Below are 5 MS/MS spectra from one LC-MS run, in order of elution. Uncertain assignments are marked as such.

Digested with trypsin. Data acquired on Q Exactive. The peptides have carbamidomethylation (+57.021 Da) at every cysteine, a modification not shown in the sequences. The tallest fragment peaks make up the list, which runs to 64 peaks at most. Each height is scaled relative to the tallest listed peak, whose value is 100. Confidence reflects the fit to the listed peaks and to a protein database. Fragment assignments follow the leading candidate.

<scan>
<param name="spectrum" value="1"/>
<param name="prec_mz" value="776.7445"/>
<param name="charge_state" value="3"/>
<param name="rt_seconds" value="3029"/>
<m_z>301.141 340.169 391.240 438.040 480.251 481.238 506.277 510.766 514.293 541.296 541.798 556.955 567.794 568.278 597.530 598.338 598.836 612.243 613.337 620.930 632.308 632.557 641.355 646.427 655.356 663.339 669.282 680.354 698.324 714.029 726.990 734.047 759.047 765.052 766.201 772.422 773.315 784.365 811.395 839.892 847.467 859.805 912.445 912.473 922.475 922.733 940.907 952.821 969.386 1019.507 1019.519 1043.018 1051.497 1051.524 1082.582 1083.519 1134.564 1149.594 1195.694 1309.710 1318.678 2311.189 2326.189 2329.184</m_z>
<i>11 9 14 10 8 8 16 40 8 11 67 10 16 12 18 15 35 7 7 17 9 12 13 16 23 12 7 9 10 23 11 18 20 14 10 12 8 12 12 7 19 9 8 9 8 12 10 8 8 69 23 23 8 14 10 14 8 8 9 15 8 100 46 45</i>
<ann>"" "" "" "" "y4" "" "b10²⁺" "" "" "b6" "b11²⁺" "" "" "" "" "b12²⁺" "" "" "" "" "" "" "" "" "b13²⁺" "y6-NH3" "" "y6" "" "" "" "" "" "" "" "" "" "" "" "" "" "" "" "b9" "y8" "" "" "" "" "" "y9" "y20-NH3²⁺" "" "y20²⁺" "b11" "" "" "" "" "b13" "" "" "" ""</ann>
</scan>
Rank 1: LIGDAAKN(deam)QVALNPQNTVFDAK (likely, 65%); alternatively LIGDAAKNQ(deam)VALNPQNTVFDAK (long shot, 20%)
These differ only in where the modification sits.

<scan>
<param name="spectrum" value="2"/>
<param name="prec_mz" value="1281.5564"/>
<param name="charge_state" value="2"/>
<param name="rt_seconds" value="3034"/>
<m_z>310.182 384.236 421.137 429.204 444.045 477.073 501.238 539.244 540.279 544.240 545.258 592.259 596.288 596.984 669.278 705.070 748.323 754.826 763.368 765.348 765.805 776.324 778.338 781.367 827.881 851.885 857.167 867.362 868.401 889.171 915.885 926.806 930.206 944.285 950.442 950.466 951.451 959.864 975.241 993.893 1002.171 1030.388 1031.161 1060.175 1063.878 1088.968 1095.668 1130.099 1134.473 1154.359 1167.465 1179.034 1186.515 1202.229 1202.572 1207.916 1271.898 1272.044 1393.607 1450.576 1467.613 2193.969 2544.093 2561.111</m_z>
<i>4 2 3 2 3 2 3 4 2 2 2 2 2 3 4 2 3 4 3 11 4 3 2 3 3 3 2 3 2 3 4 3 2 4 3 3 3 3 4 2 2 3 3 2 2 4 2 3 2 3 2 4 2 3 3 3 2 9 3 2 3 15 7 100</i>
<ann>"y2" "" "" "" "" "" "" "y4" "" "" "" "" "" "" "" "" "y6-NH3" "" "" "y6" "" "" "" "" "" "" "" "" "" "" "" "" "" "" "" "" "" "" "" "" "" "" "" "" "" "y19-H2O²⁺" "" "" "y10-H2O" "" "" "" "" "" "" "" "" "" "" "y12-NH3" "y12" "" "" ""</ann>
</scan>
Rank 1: GFYPSDISVEWESN(deam)GQPENN(deam)YK (long shot, 25%); alternatively GFYPSDISVEWESN(deam)GQPEN(deam)NYK (long shot, 20%)
These differ only in where the modification sits.

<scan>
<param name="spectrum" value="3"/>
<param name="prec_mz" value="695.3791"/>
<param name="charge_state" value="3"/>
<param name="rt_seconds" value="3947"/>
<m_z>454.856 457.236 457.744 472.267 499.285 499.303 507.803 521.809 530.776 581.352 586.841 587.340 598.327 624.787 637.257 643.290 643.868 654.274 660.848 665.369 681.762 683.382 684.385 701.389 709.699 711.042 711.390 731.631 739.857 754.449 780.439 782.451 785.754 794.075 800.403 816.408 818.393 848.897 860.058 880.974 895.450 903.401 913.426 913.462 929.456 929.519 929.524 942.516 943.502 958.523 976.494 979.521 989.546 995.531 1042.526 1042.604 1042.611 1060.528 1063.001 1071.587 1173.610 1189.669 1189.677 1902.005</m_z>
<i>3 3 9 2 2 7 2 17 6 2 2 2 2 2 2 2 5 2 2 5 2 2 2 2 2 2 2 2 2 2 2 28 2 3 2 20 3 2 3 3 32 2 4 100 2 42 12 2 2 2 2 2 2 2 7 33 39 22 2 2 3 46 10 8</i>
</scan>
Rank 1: none found

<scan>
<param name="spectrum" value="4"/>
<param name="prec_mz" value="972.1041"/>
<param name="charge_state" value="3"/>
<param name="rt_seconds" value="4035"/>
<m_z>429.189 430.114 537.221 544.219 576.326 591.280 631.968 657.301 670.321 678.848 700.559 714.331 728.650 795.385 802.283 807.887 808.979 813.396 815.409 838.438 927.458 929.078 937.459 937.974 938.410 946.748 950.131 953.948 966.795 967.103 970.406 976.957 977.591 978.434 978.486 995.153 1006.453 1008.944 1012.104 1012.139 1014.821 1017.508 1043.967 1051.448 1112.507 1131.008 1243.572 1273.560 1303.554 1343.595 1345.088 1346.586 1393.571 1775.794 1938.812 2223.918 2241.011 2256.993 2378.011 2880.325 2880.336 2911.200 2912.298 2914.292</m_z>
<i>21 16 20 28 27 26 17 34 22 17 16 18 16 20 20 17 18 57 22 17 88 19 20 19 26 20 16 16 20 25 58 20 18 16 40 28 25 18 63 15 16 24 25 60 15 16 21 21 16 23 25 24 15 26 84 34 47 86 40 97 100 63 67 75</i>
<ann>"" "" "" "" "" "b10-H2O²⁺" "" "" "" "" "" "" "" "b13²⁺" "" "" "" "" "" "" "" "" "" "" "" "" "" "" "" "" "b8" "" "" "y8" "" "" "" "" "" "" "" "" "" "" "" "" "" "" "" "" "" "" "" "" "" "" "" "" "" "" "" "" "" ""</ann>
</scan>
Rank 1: FCEAEFSVKTRPHWCCTRQ(deam)GEAR as its M+1 isotope (long shot, 35%); alternatively FCEAEFSVKTRPHWCCTRQGEAR as its M+2 isotope (long shot, 25%)
A deamidated peptide is hard to tell from a heavier isotope of the unmodified one.

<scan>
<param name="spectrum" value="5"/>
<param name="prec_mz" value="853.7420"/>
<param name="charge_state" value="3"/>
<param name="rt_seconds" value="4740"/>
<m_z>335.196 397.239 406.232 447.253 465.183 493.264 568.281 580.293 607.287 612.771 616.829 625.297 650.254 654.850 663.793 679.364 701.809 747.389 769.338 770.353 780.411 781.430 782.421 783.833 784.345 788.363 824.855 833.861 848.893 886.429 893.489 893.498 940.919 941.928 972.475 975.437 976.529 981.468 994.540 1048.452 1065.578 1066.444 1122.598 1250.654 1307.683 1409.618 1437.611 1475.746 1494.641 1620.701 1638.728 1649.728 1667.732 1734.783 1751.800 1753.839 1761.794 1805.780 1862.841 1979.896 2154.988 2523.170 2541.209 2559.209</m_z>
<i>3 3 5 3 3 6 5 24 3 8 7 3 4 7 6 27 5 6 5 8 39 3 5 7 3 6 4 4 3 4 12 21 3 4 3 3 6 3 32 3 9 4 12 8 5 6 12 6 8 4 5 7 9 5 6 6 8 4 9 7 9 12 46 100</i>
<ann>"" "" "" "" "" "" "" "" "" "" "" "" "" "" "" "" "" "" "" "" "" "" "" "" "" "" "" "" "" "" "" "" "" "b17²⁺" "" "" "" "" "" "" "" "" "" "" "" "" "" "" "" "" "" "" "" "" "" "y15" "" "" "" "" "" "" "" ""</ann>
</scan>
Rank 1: IMDSDLESINAAEDKYSQKEDR as its M+2 isotope (toss-up, 60%)